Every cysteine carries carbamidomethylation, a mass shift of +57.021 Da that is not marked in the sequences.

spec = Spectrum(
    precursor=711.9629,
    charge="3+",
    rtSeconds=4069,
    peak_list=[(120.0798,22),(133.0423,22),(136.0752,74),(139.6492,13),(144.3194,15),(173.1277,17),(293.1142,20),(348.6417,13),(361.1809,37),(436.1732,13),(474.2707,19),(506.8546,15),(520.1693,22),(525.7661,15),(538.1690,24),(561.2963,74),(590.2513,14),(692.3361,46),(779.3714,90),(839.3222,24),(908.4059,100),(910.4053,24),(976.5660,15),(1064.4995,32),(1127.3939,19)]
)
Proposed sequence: N(+0.98)GSYDIGMACGVESMSLADR (confidence 0.95)
Molecular formula: C85H136N24O34S3
Theoretical neutral mass: 2132.8813 Da
Bonds covered: 10 of 19
Source protein: 3-ketoacyl-CoA thiolase, peroxisomal (ACAA1, P09110)
Species: Homo sapiens
Measured neutral mass: 2132.867 Da
Stretches of unproven order: N1-D5, I6-M8, A9-C10, A18-R20
Fragment annotation:
mz,ion
361.18,y3+
474.27,y4+
561.30,y5+
692.34,y6+
779.37,y7+
908.41,y8+
1064.50,y10+
538.17,b5+
839.32,b8+
1127.39,b11+
520.17,b5-H2O+
133.04,Imm-C(cam)
136.08,Imm-Y

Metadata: Species: Homo sapiens. Experimental condition: material: colon biopsy tissue; clinical group: severe ulcerative colitis; treatment: none (no infliximab history). enzyme=trypsin. Which instrument and fragmentation? Orbitrap Exploris 480 and HCD.